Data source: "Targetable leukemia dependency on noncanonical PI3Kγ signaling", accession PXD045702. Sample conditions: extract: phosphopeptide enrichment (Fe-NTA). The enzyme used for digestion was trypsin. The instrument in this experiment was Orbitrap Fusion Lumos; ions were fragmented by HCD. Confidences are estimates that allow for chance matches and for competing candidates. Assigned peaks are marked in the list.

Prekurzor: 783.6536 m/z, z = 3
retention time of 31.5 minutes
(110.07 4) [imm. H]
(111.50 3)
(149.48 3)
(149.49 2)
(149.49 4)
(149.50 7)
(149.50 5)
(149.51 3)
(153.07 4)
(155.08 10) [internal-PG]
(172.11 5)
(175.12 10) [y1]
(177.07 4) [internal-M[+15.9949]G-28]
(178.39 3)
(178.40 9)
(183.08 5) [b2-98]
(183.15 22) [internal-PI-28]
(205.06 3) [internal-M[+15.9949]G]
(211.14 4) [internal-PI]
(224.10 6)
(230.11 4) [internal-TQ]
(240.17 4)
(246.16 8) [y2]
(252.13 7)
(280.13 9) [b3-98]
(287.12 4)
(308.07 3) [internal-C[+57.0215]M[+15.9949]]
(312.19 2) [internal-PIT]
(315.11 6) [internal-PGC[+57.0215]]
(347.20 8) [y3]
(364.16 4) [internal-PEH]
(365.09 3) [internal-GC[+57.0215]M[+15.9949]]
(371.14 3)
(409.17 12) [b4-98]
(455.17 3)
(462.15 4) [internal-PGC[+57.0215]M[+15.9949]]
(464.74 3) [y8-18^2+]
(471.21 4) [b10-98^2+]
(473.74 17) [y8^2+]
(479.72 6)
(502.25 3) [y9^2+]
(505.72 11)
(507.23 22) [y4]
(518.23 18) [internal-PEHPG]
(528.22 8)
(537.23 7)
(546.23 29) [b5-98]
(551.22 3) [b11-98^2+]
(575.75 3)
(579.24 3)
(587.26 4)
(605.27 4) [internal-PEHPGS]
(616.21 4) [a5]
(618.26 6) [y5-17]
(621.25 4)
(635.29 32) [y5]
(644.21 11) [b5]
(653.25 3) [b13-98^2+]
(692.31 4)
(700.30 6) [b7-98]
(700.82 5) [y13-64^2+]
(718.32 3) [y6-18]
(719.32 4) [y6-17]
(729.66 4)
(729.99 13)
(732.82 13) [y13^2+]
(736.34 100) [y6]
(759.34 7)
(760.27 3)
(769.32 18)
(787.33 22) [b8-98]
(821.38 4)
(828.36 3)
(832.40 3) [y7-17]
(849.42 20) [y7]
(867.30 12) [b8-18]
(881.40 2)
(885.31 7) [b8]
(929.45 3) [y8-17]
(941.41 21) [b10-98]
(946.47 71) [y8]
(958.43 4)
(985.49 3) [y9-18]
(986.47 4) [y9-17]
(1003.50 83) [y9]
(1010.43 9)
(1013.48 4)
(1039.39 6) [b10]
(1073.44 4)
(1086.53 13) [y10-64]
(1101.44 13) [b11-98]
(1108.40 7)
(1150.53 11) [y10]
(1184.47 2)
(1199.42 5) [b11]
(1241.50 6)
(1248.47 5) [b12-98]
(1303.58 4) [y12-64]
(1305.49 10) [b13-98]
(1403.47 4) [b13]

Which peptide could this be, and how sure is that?
[+42.0106]-AS[+79.9663]PEHPGSPGC[+57.0215]M[+15.9949]GPITQC[+57.0215]TAR [confident]

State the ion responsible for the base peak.
At m/z 736.34: y6, corresponding to the last 6 residues (TQCTAR), charge 1+.

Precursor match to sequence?
Calculation gives m/z 783.6534, hence an error of +0.2 ppm.

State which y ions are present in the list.
y1, y2, y3, y4, y5, y6, y7, y8, y9, y10 and y13.